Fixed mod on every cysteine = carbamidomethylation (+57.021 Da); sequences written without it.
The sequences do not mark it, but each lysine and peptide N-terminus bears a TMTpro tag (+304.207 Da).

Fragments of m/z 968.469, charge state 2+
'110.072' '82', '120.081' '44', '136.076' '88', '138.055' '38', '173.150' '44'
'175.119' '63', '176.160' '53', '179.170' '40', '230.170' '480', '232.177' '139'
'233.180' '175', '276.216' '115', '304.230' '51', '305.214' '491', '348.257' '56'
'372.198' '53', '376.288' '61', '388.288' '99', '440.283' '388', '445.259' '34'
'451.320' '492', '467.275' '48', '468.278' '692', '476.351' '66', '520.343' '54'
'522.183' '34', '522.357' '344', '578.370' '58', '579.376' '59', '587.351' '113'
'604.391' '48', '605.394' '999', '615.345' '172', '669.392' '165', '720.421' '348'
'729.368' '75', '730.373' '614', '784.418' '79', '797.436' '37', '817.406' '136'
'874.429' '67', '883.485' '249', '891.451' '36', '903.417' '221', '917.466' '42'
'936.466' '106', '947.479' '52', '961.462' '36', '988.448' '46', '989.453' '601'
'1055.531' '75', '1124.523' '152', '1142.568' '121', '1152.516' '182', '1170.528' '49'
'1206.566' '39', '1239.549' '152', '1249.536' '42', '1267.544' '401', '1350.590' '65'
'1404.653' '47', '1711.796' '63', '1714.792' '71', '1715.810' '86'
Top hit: YFDSGDYN[Deamidated]M[Oxidation]AK - 0.99
Monoisotopic mass: 1934.9217 Da; Bonds covered: 10 of 10; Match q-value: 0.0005; Precursor neutral mass: 1934.923 Da; Stretches of unproven order: none
Interpreted peaks:
'110.072' '82' ?, '120.081' '44' immonium F, '136.076' '88' immonium Y, '138.055' '38' ?, '173.150' '44' ?
'175.119' '63' ?, '176.160' '53' ?, '179.170' '40' ?, '230.170' '480' ?, '232.177' '139' ?
'233.180' '175' ?, '276.216' '115' ?, '304.230' '51' ?, '305.214' '491' tag ion, '348.257' '56' ?
'372.198' '53' ?, '376.288' '61' ?, '388.288' '99' ?, '440.283' '388' a1, '445.259' '34' ?
'451.320' '492' y1, '467.275' '48' ?, '468.278' '692' b1, '476.351' '66' ?, '520.343' '54' ?
'522.183' '34' ?, '522.357' '344' y2, '578.370' '58' ?, '579.376' '59' ?, '587.351' '113' a2
'604.391' '48' ?, '605.394' '999' y3-CH4SO, '615.345' '172' b2, '669.392' '165' y3, '720.421' '348' y4-CH4SO
'729.368' '75' ?, '730.373' '614' b3, '784.418' '79' y4, '797.436' '37' ?, '817.406' '136' b4
'874.429' '67' b5, '883.485' '249' y5-CH4SO, '891.451' '36' ?, '903.417' '221' ?, '917.466' '42' ?
'936.466' '106' precursor-CH4SO++, '947.479' '52' y5, '961.462' '36' a6, '988.448' '46' ?, '989.453' '601' b6
'1055.531' '75' y7-CH4SO, '1124.523' '152' a7, '1142.568' '121' y8-CH4SO, '1152.516' '182' b7, '1170.528' '49' ?
'1206.566' '39' y8, '1239.549' '152' a8, '1249.536' '42' b8-H2O, '1267.544' '401' b8, '1350.590' '65' ?
'1404.653' '47' y10-CH4SO, '1711.796' '63' ?, '1714.792' '71' ?, '1715.810' '86' ?

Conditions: Organism: Homo sapiens. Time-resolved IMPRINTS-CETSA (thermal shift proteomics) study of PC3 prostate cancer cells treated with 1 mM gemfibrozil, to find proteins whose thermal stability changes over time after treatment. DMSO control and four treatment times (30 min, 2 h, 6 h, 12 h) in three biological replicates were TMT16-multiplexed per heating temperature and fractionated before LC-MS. Conditions of this sample: strain: PC3; fraction: 8. Peptides were produced with trypsin as the protease. Mass spectrometer Q Exactive, fragmentation HCD.